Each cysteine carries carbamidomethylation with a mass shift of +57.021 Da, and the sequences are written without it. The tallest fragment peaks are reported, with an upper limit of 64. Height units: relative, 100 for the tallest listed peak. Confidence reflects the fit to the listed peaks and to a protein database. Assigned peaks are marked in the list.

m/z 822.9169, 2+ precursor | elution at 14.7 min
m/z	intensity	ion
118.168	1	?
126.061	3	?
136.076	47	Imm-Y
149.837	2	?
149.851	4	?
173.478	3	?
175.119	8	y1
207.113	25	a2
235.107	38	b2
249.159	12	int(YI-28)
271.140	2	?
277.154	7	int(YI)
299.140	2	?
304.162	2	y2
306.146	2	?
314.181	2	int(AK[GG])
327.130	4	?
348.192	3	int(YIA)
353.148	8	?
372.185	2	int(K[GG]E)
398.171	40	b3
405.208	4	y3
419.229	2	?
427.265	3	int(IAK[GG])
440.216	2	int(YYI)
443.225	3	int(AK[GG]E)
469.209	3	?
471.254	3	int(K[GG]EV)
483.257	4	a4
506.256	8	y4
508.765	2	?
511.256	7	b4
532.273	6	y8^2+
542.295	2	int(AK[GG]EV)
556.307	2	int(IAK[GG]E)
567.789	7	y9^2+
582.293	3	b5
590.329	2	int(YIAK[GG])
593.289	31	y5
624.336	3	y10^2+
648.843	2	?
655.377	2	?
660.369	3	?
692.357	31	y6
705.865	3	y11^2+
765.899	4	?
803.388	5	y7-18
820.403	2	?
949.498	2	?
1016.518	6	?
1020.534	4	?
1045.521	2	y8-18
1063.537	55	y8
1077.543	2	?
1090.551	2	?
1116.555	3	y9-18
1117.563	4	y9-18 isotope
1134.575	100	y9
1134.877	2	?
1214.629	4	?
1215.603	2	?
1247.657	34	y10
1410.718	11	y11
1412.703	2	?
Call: AYYIAK[GG]EVSTTER (prob. 0.99)
PTMs: a diglycine remnant of ubiquitin on K6
Molecular formula: C72H113N19O25
Theoretical neutral mass: 1643.8155 Da
Cleavages seen: 10 of 12
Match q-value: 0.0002
From protein: FERM, ARHGEF and pleckstrin domain-containing protein 1 (Farp1, F8VPU2)
Protein positions: 543-555

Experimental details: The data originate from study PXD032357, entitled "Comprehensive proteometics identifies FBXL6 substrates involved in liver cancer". In terms of species, the sample is from Mus musculus. Recorded for this sample: material: liver tissue; health: hepatocellular carcinoma. Protease used: trypsin. Instrument and fragmentation method: Orbitrap Fusion, HCD.